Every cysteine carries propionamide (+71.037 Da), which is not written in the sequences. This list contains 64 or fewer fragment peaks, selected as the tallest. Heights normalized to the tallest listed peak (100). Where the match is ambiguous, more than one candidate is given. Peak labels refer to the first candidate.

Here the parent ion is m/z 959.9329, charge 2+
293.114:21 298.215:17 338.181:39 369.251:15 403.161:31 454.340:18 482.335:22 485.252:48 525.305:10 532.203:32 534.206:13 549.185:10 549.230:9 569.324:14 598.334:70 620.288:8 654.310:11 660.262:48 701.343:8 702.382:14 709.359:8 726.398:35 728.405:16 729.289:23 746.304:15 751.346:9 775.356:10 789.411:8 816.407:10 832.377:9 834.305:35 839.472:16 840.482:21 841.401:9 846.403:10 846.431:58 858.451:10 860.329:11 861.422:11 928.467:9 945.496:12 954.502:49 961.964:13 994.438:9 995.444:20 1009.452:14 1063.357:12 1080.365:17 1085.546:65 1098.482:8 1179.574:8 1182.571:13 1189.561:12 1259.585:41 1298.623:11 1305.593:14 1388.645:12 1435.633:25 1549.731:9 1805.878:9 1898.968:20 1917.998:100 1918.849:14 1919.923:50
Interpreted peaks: 338.18 = y2 +YR | 485.25 = y3 +F | 598.33 = y4 +L | 726.40 = y5 +Q | 839.47 = y6 +L | 954.50 = y7 +D | 1085.55 = y8 +M | 1259.59 = y9 +C | 403.16 = b3 +[-17.0265]-QQY | 532.20 = b4 +E | 660.26 = b5 +Q | 834.31 = b6 +C | 1080.37 = b8 +MD | 709.36 = y5-NH3 | 1063.36 = b8-NH3 | 1918.85 = prec | 293.11 = internal-YE | 534.21 = internal-CMDL | 549.23 = internal-QYEQ
Candidates, best first:
* [-17.0265]-QQYEQCMDLQLFYR (prob. 99%)
Mods: cyclisation to pyroglutamate on the N-terminus; Formula: C85H123N21O26S2; Precursor mass error: +6.4 ppm; Protein: Spectrin alpha chain, non-erythrocytic 1 (SPTAN1, Q13813); Protein's organism: Homo sapiens; Neutral mass: 1917.851 Da; Order taken from the database: Q1-Y3, Y13-R14
Likely co-fragmented peptide: LLAALMDDEVGSGEDLLR, charge 2, m/z 959.00; its peaks: 298.22 = b3 | 369.25 = b4 | 482.34 = b5 | 789.41 = y7 | 846.43 = y8 | 945.50 = y9 | 1189.56 = y11 | 1435.63 = y13

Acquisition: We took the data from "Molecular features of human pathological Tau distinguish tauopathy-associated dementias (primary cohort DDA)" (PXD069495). Sample origin: Homo sapiens. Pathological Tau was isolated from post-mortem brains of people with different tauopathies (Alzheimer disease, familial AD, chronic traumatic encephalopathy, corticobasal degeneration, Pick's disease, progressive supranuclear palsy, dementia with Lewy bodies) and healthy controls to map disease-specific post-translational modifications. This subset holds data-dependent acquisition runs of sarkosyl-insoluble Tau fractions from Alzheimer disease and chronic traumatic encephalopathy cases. The sample: material: cerebral cortex; clinical group: Alzheimer disease; extract: sarkosyl-insoluble fraction. Peptides were generated by digestion with trypsin. These spectra were measured on timsTOF Pro.